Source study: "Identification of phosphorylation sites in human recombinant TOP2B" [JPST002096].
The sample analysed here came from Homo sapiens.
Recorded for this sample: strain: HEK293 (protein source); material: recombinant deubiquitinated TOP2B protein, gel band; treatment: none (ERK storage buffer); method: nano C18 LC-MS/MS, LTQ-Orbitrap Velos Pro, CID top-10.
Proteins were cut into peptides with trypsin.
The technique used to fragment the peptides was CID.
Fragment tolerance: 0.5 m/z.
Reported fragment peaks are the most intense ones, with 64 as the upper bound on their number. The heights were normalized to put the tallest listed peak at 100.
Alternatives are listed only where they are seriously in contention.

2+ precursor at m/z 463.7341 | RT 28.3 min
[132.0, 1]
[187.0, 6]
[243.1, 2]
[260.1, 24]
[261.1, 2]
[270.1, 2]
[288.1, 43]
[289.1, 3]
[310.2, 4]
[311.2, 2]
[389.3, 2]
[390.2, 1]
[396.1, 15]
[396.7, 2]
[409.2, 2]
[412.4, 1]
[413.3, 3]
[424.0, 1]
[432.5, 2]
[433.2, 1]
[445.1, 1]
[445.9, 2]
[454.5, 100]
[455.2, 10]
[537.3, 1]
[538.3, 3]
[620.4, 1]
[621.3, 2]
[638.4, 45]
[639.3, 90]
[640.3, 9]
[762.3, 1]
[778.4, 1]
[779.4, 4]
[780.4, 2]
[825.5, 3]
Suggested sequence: TWTQ[Deamidated]VYK (85%)
Modifications: deamidation on Q4
Molecular formula: C44H63N9O13
Calculated mass: 925.4545 Da
Precursor error: -1.0 ppm
Cleavages seen: 4 of 6
Assignments: 260.1 (a2), 270.1 (b2-H2O), 288.1 (b2), 310.2 (y2), 413.3 (y6++), 454.5 (p-H2O++), 538.3 (y4), 639.3 (y5), 640.3 (y5 iso1), 825.5 (y6)